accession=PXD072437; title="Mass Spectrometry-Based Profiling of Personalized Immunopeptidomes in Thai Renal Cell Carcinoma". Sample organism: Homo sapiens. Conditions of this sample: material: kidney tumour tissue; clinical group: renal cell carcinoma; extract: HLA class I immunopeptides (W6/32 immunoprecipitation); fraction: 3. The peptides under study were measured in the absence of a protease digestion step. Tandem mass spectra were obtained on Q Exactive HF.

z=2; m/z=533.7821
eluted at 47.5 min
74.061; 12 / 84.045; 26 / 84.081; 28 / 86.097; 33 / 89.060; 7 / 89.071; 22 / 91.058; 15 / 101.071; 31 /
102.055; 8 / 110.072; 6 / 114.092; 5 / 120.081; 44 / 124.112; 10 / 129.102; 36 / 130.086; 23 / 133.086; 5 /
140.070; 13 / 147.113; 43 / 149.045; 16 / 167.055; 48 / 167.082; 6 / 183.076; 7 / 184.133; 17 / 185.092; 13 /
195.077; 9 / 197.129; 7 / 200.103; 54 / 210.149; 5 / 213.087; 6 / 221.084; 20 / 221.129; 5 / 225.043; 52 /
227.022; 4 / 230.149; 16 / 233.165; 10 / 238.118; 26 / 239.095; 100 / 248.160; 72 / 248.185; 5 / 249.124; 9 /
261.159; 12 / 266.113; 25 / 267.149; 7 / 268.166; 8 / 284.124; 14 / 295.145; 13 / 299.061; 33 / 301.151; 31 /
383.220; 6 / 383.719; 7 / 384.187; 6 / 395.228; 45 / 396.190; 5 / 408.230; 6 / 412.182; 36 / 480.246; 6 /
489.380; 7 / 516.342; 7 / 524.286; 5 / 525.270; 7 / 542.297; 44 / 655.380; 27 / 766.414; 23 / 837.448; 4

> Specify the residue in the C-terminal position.
The residue is lysine (K).

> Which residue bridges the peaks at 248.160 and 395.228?
For a gap of 147.068, the match is phenylalanine (F), with residue mass 147.068.

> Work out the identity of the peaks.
[(74.061, "imm. T"), (84.045, "a1"), (84.081, "imm. K-NH3"), (86.097, "imm. L/I"), (101.071, "imm. Q"), (120.081, "imm. F"), (129.102, "y1-H2O"), (130.086, "y1-NH3"), (147.113, "y1"), (185.092, "a2"), (195.077, "b2-H2O"), (200.103, "int(AQ)"), (213.087, "b2"), (221.129, "int(FT-CO)"), (230.149, "y2-H2O"), (233.165, "int(IF-CO)"), (248.160, "y2"), (249.124, "int(FT)"), (261.159, "int(IF)"), (266.113, "b3-H2O"), (267.149, "int(FF-CO)"), (284.124, "b3"), (295.145, "int(FF)"), (301.151, "int(TAQ)"), (383.220, "y6-H2O++"), (384.187, "a4"), (395.228, "y3"), (396.190, "int(FFT)"), (408.230, "int(IFF)"), (412.182, "b4"), (524.286, "y4-H2O"), (525.270, "b5"), (542.297, "y4"), (655.380, "y5"), (766.414, "y6-NH3"), (837.448, "y7-NH3")]

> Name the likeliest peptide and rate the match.
1. [-17.0265]-QTAQIFFTK - very strong

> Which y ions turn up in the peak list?
y1, y2, y3, y4 and y5.

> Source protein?
SPRY domain-containing protein 3 (SPRYD3, Q8NCJ5), residues 157 to 165.